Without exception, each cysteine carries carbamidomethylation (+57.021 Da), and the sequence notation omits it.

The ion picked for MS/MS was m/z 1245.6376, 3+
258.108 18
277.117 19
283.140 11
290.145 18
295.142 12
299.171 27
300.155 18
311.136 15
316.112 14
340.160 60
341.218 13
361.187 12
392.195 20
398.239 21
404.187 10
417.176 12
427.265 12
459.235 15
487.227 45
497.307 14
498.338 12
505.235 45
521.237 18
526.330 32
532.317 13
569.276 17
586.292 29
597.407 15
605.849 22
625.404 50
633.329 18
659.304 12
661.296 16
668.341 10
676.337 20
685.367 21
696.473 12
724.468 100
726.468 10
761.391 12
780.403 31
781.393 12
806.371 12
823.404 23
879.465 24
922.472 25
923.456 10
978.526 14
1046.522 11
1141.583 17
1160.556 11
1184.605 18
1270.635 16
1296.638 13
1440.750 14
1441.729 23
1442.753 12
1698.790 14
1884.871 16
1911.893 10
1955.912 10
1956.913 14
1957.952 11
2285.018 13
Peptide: unidentified

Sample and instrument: The protein sample was treated with trypsin for digestion. Fragmentation technique: HCD.